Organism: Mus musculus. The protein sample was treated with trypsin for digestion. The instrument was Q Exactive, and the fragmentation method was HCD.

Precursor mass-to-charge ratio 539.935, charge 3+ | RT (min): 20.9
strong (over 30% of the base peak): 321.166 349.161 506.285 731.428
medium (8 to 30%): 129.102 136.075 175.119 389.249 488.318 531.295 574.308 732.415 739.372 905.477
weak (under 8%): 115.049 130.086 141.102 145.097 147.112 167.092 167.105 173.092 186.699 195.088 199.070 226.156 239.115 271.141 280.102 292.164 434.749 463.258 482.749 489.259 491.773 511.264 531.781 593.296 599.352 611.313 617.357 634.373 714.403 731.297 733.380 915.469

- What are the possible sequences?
  ATTHSLQM[Oxidation]DEVK[GG]K
Posterior probability: 0.99

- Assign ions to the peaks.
  y1-H2O+ 129.10, y1-NH3+ 130.09, a2+ 145.10, y1+ 147.11, b2+ 173.09, y2+ 389.25, y3+ 488.32, b6-H2O+ 593.30, y4-H2O+ 599.35, b6+ 611.31, y4+ 617.36, b7+ 739.37

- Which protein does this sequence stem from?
  Interferon-induced very large GTPase 1 (Gvin3, Q3U0G9), residues 822 to 834.

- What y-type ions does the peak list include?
  y1, y2, y3 and y4.

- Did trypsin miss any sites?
  None were missed.

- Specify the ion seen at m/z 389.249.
  For m/z 389.249, the assignment is y2+: the last 2 residues (KK), charge 1+.